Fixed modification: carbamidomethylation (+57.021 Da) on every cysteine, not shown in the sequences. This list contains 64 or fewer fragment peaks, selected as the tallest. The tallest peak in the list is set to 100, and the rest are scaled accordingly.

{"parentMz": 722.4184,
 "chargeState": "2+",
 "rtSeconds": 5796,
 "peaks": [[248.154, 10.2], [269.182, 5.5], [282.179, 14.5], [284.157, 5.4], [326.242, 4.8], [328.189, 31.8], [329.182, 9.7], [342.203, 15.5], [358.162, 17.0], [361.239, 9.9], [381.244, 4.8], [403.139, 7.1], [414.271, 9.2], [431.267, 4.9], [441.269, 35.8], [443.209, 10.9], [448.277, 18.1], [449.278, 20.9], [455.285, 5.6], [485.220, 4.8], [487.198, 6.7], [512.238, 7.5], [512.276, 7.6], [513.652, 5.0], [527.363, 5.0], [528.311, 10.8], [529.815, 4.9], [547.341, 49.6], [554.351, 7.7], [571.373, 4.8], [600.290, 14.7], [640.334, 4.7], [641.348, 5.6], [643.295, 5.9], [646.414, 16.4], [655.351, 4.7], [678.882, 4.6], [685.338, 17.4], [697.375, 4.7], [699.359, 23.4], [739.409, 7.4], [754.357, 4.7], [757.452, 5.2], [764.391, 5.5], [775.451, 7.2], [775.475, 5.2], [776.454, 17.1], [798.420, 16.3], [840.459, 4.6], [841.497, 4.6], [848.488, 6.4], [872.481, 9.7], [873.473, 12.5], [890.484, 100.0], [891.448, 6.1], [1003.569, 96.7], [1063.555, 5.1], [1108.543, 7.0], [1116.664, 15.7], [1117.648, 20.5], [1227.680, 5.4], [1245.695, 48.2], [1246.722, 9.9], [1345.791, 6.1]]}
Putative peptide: VVELIDEVVSLTK (99%)
Mods: none | Theoretical neutral mass: 1442.8232 Da | Cleavages seen: 9 of 12 | Precursor neutral mass: 1442.822 Da | Residues whose order the peaks leave open: L11-K13
What each peak is: 361.239 = y3 +LTK, 448.277 = y4 +S, 547.341 = y5 +V, 646.414 = y6 +V, 775.451 = y7 +E, 890.484 = y8 +D, 1003.569 = y9 +I, 1116.664 = y10 +L, 1245.695 = y11 +E, 328.189 = b3 +VVE, 441.269 = b4 +L, 554.351 = b5 +I, 798.420 = b7 +DE, 757.452 = y7-H2O, 872.481 = y8-H2O, 873.473 = y8-NH3, 1227.680 = y11-H2O, 342.203 = int VEL, 358.162 = int IDE, 455.285 = int VELI

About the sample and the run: The material is from Schizosaccharomyces pombe 927. Sample conditions: material: mitochondria; extract: anti-cMyc immunoprecipitate. Proteins were digested with trypsin. What were the spectra measured on? timsTOF Pro.